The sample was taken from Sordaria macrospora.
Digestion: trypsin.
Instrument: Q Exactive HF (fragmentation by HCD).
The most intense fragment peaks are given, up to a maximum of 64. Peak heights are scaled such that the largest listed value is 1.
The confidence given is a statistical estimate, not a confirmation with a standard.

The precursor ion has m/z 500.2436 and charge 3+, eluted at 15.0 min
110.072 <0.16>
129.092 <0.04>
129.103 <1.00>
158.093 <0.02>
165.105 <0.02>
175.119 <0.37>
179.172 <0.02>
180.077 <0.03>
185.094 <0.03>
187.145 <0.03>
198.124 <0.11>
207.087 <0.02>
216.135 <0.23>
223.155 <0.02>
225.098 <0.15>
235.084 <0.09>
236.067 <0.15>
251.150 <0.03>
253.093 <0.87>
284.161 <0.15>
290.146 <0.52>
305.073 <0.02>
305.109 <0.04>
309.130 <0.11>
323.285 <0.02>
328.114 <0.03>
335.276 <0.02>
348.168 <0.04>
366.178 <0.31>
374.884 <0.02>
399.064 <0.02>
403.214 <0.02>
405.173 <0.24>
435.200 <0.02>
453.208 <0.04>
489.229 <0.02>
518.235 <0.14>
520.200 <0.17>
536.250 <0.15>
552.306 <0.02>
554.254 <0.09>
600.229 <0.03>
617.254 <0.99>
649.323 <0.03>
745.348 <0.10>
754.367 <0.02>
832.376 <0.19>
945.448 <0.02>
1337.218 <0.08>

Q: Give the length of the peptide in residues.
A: The peptide has 13 residues.

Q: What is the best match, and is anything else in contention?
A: {"DHLSTISKPDDDR": "near certain"}

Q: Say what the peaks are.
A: {"617.254": "y5", "253.093": "b2", "290.146": "y2", "175.119": "y1", "366.178": "b3", "405.173": "y3", "216.135": "int SK", "832.376": "y7", "520.200": "y4", "110.072": "Imm-H", "536.250": "b5-H2O", "225.098": "a2", "309.130": "y5 2+", "198.124": "int SK-H2O", "745.348": "y6", "235.084": "b2-H2O", "554.254": "b5", "453.208": "b4", "348.168": "b3-H2O", "251.150": "int HL", "649.323": "b6-H2O", "600.229": "y5-NH3", "328.114": "int PDD", "158.093": "y1-NH3", "223.155": "int HL-CO", "754.367": "b7", "435.200": "b4-H2O"}

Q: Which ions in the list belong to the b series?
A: b2, b3, b4, b5 and b7.

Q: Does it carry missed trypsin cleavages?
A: None were missed.

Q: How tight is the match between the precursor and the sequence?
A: Compared with the calculated m/z (500.2426), the error amounts to +2.0 ppm.

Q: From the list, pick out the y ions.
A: y1, y2, y3, y4, y5, y6 and y7.